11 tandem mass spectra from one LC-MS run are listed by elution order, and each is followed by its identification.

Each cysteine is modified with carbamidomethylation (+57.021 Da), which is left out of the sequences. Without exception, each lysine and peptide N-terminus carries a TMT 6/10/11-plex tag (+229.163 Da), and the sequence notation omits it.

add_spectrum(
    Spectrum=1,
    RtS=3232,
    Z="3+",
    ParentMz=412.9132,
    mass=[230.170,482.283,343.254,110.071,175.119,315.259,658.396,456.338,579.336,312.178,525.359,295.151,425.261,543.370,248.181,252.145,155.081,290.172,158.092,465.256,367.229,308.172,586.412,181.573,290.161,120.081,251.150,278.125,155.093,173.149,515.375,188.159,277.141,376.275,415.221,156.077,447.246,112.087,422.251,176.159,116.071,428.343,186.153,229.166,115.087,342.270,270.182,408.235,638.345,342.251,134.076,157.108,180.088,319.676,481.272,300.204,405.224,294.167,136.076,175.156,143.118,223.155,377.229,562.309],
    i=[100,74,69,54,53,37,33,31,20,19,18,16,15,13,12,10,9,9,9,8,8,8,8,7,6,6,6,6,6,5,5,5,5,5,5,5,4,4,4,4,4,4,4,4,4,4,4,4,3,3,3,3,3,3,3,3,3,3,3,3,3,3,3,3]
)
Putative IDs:
1. ILSDPGLHR (confidence 0.99)
Mass error: -0.9 ppm; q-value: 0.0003; Neutral mass: 1235.718 Da; Residues the ladder does not order: none
Labelled peaks:
mz,ion
110.071,imm H
112.087,imm R-NH3
155.081,internal-PG
157.108,y1-H2O
158.092,y1-NH3
175.119,y1
223.155,internal-LH-CO
230.170,tag ion
251.150,internal-LH
290.172,y5^2
294.167,y2-H2O
295.151,y2-NH3
308.172,internal-GLH
312.178,y2
315.259,a1
343.254,b1
405.224,internal-PGLH
408.235,y3-NH3
425.261,y3
428.343,a2
456.338,b2
465.256,y4-NH3
482.283,y4
515.375,a3
525.359,b3-H2O
543.370,b3
562.309,y5-NH3
579.336,y5
658.396,b4

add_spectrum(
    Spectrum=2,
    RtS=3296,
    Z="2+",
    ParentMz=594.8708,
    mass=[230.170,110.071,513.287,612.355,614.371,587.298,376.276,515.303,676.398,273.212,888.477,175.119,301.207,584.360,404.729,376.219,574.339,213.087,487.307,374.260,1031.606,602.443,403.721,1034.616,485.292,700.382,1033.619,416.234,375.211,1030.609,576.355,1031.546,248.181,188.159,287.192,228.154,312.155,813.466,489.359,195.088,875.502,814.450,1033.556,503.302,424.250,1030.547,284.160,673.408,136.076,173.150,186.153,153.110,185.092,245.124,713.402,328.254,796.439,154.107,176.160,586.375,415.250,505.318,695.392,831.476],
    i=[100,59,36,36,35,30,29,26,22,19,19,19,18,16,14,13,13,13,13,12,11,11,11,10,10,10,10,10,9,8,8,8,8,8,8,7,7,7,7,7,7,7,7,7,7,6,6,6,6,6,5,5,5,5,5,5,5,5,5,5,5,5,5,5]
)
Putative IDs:
1. GQGDLLK (confidence 0.90)
Mass error: -0.8 ppm; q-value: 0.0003; Neutral mass: 1187.727 Da; Residues the ladder does not order: G3-D4
Labelled peaks:
mz,ion
230.170,tag ion
287.192,b1
376.276,y1
415.250,b2
489.359,y2
587.298,b4
602.443,y3
700.382,b5
796.439,b6-NH3
813.466,b6

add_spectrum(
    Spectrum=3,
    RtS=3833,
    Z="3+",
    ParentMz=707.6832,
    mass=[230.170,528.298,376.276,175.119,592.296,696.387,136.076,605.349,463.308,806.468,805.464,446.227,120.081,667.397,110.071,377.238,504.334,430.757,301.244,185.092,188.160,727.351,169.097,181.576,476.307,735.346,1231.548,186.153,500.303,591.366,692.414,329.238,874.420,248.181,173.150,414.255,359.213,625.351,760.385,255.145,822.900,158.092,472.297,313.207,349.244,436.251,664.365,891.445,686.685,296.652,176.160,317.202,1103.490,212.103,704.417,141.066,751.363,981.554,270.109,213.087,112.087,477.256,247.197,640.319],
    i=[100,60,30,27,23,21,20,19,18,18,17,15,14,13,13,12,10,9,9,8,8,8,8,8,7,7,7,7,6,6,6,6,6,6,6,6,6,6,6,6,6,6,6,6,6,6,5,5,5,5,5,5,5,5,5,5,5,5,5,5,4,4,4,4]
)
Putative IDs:
1. M(ox)TNPAIQNDFSYYRR (confidence 0.90)
Mass error: -1.6 ppm; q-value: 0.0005; Neutral mass: 2120.028 Da; Residues the ladder does not order: M1-N3, P4-A5, I6-D9, F10-R14
Labelled peaks:
mz,ion
112.087,imm R-NH3
120.081,imm F
136.076,imm Y
158.092,y1-NH3
175.119,y1
230.170,tag ion
313.207,y2-H2O
414.255,b2-CH4SO
446.227,y6^2
477.256,y3-NH3
528.298,b3-CH4SO
592.296,b3
625.351,b4-CH4SO
640.319,y4-NH3
696.387,b5-CH4SO
727.351,y5-NH3
760.385,b5
874.420,y6-NH3
891.445,y6
1103.490,y8-NH3
1231.548,y9-NH3

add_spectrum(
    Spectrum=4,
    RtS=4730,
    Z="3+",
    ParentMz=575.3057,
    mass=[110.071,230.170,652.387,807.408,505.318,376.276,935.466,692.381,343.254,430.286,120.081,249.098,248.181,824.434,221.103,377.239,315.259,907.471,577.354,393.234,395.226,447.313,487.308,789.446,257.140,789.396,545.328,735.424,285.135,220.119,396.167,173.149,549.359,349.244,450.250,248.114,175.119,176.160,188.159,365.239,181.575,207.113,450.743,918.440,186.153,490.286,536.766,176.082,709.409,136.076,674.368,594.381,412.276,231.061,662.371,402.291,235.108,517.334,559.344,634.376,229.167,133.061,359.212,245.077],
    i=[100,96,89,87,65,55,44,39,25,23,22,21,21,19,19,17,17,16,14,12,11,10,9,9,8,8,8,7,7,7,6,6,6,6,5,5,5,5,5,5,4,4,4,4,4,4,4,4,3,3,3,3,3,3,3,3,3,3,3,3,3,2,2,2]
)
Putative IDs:
1. ISFDDQHFEK (confidence 0.99)
Mass error: -1.7 ppm; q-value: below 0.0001; Neutral mass: 1722.895 Da; Residues the ladder does not order: none
Labelled peaks:
mz,ion
110.071,imm H
120.081,imm F
207.113,internal-SF-CO
230.170,tag ion
231.061,internal-DD
235.108,internal-SF
257.140,internal-HF-CO
285.135,internal-HF
315.259,a1
343.254,b1
376.276,y1
395.226,y4^2
402.291,a2
412.276,b2-H2O
430.286,b2
450.250,y5-H2O^2
450.743,y5-NH3^2
487.308,y2-H2O
505.318,y2
536.766,b7^2
549.359,a3
559.344,b3-H2O
577.354,b3
634.376,y3-H2O
652.387,y3
674.368,b4-H2O
692.381,b4
789.396,b5-H2O
789.446,y4
807.408,b5
907.471,a6
918.440,b6-NH3
935.466,b6

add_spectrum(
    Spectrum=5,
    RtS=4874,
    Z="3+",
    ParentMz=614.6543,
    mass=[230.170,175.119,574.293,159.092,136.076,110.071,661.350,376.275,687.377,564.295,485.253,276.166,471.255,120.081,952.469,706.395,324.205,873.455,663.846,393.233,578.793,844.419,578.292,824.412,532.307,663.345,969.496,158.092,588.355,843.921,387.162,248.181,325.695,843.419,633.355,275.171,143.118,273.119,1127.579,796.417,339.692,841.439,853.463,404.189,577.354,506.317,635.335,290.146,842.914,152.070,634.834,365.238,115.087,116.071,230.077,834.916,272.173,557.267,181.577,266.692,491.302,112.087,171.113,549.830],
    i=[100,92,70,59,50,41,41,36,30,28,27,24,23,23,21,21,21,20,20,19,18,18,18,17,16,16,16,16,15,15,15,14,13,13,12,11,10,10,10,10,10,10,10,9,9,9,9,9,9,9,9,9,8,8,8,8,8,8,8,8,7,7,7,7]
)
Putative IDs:
1. YREYQWIGLNDR (confidence 0.99)
Mass error: -0.7 ppm; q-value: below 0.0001; Neutral mass: 1840.941 Da; Residues the ladder does not order: none
Labelled peaks:
mz,ion
112.087,imm R-NH3
136.076,imm Y
143.118,internal-IG-CO
158.092,y1-NH3
159.092,imm W
171.113,internal-IG
175.119,y1
230.077,internal-ND
230.170,tag ion
273.119,y2-NH3
275.171,b2^2
290.146,y2
339.692,b3^2
365.238,a1
387.162,y3-NH3
393.233,b1
404.189,y3
485.253,b5^2
532.307,b2-NH3
557.267,y5-NH3
574.293,y5
578.292,b6^2
578.793,b6^2 isotope
634.834,b7^2
635.335,b7^2 isotope
661.350,b3-NH3
663.345,b8^2
663.846,b8^2 isotope
687.377,y6
824.412,b4-NH3
841.439,b4
873.455,y7
952.469,b5-NH3
969.496,b5

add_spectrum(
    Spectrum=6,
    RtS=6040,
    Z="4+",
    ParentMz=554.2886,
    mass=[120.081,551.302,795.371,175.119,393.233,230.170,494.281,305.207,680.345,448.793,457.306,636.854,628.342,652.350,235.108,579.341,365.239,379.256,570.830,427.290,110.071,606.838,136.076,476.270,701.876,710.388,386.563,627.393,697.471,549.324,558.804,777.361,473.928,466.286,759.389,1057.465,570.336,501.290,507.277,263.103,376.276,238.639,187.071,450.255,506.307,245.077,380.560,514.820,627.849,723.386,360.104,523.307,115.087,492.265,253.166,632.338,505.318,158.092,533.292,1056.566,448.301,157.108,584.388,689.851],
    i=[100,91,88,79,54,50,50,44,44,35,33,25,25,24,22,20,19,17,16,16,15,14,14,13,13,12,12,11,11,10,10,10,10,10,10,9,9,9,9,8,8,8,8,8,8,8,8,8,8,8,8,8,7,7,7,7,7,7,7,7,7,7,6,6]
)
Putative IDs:
1. YTGEDFDEDLRTVLRR (confidence 0.99)
Mass error: -1.2 ppm; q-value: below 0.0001; Neutral mass: 2213.125 Da; Residues the ladder does not order: L10-R15
Labelled peaks:
mz,ion
120.081,imm F
136.076,imm Y
157.108,y1-H2O
158.092,y1-NH3
175.119,y1
187.071,internal-GE
230.170,tag ion
235.108,internal-DF-CO
245.077,internal-ED
263.103,internal-DF
305.207,y7^3
360.104,internal-DED
365.239,a1
386.563,y9^3
393.233,b1
448.301,y7-H2O^2
448.793,y7-NH3^2
457.306,y7^2
466.286,a2
473.928,y11^3
476.270,b2-H2O
494.281,b2
506.307,y8-NH3^2
514.820,y8^2
523.307,a3
533.292,b3-H2O
551.302,b3
570.336,y9-H2O^2
570.830,y9-NH3^2
579.341,y9^2
627.393,y5-NH3
627.849,y10-H2O^2
628.342,y10-NH3^2
636.854,y10^2
652.350,a4
680.345,b4
701.876,y11-NH3^2
710.388,y11^2
759.389,y12-NH3^2
777.361,b5-H2O
795.371,b5
1057.465,b7

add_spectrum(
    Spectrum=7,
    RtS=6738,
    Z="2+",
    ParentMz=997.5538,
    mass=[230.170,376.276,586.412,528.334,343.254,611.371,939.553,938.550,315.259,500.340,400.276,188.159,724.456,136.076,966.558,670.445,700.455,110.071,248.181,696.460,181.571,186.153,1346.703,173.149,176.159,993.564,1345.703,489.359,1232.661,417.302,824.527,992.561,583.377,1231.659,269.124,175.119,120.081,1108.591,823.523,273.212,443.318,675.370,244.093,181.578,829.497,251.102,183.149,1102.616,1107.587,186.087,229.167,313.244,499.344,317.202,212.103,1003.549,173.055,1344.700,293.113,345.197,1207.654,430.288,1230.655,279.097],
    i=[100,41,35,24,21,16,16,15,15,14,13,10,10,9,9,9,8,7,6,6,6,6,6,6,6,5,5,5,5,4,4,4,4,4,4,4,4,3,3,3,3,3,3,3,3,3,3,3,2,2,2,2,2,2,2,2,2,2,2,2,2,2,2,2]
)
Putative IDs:
1. LGQM(ox)IVDYENPLK (confidence 0.99)
Mass error: -1.5 ppm; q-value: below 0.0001; Neutral mass: 1993.093 Da; Residues the ladder does not order: I5-V6
Labelled peaks:
mz,ion
136.076,imm Y
230.170,tag ion
315.259,a1
343.254,b1
376.276,y1
400.276,b2
489.359,y2
500.340,a3
528.334,b3
586.412,y3
611.371,b4-CH4SO
675.370,b4
700.455,y4
724.456,b5-CH4SO
823.523,b6-CH4SO
829.497,y5
938.550,b7-CH4SO
939.553,b7-CH4SO isotope
992.561,y6
993.564,y6 isotope
1107.587,y7
1230.655,b9-CH4SO
1344.700,b10-CH4SO

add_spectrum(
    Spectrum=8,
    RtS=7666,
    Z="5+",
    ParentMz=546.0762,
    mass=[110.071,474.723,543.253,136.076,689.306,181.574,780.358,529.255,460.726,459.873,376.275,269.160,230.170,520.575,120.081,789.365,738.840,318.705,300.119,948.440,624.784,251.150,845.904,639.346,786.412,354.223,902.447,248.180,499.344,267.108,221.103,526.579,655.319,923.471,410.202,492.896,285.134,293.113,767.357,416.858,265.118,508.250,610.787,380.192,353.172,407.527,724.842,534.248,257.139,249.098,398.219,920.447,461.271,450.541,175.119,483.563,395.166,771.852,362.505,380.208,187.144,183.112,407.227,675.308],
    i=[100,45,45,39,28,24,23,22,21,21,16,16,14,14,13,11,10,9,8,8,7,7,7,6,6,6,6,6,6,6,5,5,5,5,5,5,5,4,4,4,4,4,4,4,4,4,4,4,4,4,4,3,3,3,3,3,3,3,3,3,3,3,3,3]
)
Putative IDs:
1. CRESGEHYEVTLLHFLQEHL (confidence 0.99)
Mass error: -1.4 ppm; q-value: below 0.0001; Neutral mass: 2725.345 Da; Residues the ladder does not order: C1-G5, L16-E18, H19-L20
Labelled peaks:
mz,ion
110.071,imm H
120.081,imm F
136.076,imm Y
230.170,tag ion
249.098,internal-EH-H2O
251.150,y2-H2O
257.139,internal-HF-CO
265.118,internal-YE-CO
267.108,internal-EH
269.160,y2
285.134,internal-HF
293.113,internal-YE
362.505,b7^3
380.192,y3-H2O
395.166,internal-QEH
398.219,internal-LHF
410.202,b5^2
416.858,b8^3
459.873,b9^3
474.723,b6^2
492.896,b10^3
508.250,y4-H2O
526.579,b11^3
534.248,b7-H2O^2
543.253,b7^2
624.784,b8^2
639.346,y5
689.306,b9^2
738.840,b10^2
780.358,b11-H2O^2
786.412,y6
789.365,b11^2
845.904,b12^2
902.447,b13^2
920.447,a6
923.471,y7
948.440,b6

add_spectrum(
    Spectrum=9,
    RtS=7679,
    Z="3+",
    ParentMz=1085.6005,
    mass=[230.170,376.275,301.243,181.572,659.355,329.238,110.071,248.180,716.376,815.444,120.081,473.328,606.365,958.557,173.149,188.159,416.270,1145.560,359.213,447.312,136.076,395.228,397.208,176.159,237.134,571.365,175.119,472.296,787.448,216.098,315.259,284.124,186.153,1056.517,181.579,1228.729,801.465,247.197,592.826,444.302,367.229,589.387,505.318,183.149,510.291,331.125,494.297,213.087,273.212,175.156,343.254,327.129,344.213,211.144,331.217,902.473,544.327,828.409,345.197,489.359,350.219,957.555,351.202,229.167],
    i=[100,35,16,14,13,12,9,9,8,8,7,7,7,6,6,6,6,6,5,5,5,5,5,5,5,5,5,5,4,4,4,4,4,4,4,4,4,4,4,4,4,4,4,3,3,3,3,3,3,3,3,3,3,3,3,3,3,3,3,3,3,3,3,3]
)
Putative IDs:
1. VSQDGVSQDVSETVPRLPGELLITEK (confidence 0.90)
Mass error: -0.4 ppm; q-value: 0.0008; Neutral mass: 3253.780 Da; Residues the ladder does not order: Q8-D9, V10-L17, P18-I23
Labelled peaks:
mz,ion
230.170,tag ion
284.124,internal-PGE
301.243,a1
329.238,b1
331.125,internal-SQD
376.275,y1
397.208,internal-LPGE
416.270,b2
505.318,y2
510.291,internal-PGELL
544.327,b3
606.365,y3
659.355,b4
716.376,b5
787.448,a6
815.444,b6
902.473,b7
1145.560,b9
1228.729,y9

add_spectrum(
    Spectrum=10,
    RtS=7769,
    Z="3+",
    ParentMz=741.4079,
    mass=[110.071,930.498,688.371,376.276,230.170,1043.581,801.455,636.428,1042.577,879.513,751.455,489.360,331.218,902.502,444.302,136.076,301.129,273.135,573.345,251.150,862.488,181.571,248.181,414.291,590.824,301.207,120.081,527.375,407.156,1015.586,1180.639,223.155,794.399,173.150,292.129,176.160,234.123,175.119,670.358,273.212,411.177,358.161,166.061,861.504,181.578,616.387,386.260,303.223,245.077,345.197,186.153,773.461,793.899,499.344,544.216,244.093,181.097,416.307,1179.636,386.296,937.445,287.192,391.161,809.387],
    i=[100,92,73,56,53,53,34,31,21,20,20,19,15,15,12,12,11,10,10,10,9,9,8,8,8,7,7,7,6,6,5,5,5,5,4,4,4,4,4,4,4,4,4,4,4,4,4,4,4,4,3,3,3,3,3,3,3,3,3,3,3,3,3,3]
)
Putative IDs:
1. TIEDLELHYQDFIK (confidence 0.99)
Mass error: -0.8 ppm; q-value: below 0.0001; Neutral mass: 2221.202 Da; Residues the ladder does not order: none
Labelled peaks:
mz,ion
110.071,imm H
120.081,imm F
136.076,imm Y
223.155,internal-LH-CO
230.170,tag ion
244.093,internal-QD
245.077,internal-ED
251.150,internal-LH
273.135,internal-HY-CO
292.129,internal-YQ
301.129,internal-HY
303.223,a1
331.218,b1
358.161,internal-IED
376.276,y1
391.161,internal-QDF
407.156,internal-YQD
416.307,a2
444.302,b2
489.360,y2
544.216,internal-HYQD
573.345,b3
590.824,b8^2
636.428,y3
670.358,b4-H2O
688.371,b4
751.455,y4
773.461,a5
793.899,b11^2
794.399,b11^2 isotope
801.455,b5
861.504,y5-H2O
862.488,y5-NH3
879.513,y5
902.502,a6
930.498,b6
1015.586,a7
1042.577,y6
1043.581,b7
1179.636,y7
1180.639,b8

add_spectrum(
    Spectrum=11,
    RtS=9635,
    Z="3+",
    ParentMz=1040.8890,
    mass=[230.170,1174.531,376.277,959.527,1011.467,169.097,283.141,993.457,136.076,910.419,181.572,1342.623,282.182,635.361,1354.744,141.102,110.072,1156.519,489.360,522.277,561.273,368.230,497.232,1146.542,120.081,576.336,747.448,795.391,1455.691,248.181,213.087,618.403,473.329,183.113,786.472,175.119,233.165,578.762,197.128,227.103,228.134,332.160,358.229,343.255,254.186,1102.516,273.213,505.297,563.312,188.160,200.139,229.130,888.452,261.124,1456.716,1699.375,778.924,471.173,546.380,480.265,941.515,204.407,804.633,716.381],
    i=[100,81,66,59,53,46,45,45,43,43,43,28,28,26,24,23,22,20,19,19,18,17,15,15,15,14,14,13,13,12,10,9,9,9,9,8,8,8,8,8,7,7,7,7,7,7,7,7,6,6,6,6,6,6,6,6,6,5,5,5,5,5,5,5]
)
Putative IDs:
1. YELCDTYPALLVVPANIPDEELK (confidence 0.99)
Mass error: -1.8 ppm; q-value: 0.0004; Neutral mass: 3119.645 Da; Residues the ladder does not order: Y1-E2, P8-A9, L10-V13, P14-I17, P18-D19
Labelled peaks:
mz,ion
136.076,imm Y
141.102,internal-PA-CO
169.097,internal-PA
197.128,internal-VP
200.139,internal-NI-CO
213.087,internal-PD
228.134,internal-NI
230.170,tag ion
261.124,internal-YP
282.182,internal-PAL
283.141,internal-PAN
332.160,internal-YPA
376.277,y1
471.173,internal-PDEE
480.265,y6^2
489.360,y2
522.277,b2
618.403,y3
635.361,b3
747.448,y4
795.391,b4
910.419,b5
941.515,y6-H2O
959.527,y6
993.457,b6-H2O
1011.467,b6
1146.542,a7
1156.519,b7-H2O
1174.531,b7
1342.623,b9
1354.744,y10

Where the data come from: Species: Mus musculus. Sample details: strain: C57BL/6J background; material: hippocampus; time: postnatal day 20; extract: total proteome (phospho-enrichment flow-through), high-pH reversed-phase fraction; tmt mix: 5 control and 5 Ndr1/2 double knockout hippocampi; fraction: high-pH fraction 4. Peptides were generated by digestion with trypsin. Fragmentation was carried out by HCD, with Orbitrap Eclipse as the instrument.